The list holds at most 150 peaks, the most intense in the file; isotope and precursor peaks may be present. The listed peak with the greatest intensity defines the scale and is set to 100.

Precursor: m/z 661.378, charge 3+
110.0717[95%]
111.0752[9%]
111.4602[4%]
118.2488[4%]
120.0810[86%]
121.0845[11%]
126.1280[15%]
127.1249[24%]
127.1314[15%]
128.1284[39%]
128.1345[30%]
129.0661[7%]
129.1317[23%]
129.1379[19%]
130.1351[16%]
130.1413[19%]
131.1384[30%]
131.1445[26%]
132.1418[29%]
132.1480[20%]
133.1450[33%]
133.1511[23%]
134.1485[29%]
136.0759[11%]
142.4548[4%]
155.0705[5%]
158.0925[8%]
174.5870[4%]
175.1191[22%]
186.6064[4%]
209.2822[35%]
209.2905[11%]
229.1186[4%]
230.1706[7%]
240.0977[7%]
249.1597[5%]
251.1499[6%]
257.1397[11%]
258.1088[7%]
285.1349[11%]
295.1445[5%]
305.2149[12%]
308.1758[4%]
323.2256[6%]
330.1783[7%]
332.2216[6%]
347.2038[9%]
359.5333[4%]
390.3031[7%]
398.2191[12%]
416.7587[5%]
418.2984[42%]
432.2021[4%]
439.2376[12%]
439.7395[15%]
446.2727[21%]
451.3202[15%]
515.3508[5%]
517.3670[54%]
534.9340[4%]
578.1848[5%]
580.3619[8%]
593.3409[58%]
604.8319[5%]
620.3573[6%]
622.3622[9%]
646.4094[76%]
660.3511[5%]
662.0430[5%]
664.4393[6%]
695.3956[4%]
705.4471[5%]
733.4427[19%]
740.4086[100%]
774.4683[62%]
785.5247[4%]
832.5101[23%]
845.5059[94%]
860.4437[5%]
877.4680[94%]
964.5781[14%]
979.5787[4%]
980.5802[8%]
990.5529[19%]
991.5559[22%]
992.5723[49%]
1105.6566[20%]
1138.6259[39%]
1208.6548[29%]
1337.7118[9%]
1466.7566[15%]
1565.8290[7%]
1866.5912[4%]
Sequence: [+304.2071]-LVEQAFLHFFVTAR [99%]
Mods: a TMTpro tag on the N-terminus | Calculated mass: 1981.1110 Da | Intensity explained: 81% | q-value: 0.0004 | Species: Python bivittatus
Annotation: 110.0717 = immonium H | 111.0752 = immonium H 13C | 120.0810 = immonium F | 121.0845 = immonium F 13C | 126.1280 = reporter | 127.1249 = reporter | 127.1314 = reporter | 128.1284 = reporter | 128.1345 = reporter | 129.1317 = reporter | 129.1379 = reporter | 130.1351 = reporter | 130.1413 = reporter | 131.1384 = reporter | 131.1445 = reporter | 132.1418 = reporter | 132.1480 = reporter | 133.1450 = reporter | 133.1511 = reporter | 134.1485 = reporter | 158.0925 = y1-NH3 | 175.1191 = y1 | 229.1186 = int(VE) | 240.0977 = int(EQ-H2O) | 251.1499 = int(LH) | 257.1397 = int(HF-CO) | 258.1088 = int(EQ) | 285.1349 = int(HF) | 295.1445 = int(FF) | 305.2149 = intact tag | 330.1783 = y3-NH3 | 347.2038 = y3 | 390.3031 = a1 | 398.2191 = int(FLH) | 418.2984 = b1 | 432.2021 = int(HFF) | 439.2376 = y7 2+ | 446.2727 = y4 | 517.3670 = b2 | 593.3409 = y5 | 604.8319 = y10 2+ | 646.4094 = b3 | 695.3956 = b9 2+ | 740.4086 = y6 | 774.4683 = b4 | 845.5059 = b5 | 860.4437 = y7-NH3 | 877.4680 = y7 | 964.5781 = a6 | 990.5529 = y8 | 991.5559 = prec 2+ | 992.5723 = b6 | 1105.6566 = b7 | 1208.6548 = y10

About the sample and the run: The sample analysed here came from Python bivittatus. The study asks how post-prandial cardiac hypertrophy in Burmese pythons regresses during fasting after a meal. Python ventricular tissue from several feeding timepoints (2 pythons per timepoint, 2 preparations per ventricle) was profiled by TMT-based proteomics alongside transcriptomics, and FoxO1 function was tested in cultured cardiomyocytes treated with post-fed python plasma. Experimental condition: material: heart ventricle tissue; mixed: pooled feeding timepoints (TMT multiplex). Enzyme: trypsin. For these measurements the instrument was Q Exactive HF-X. Fragment m/z values are singly charged equivalents where a charge could be assigned, and as recorded otherwise.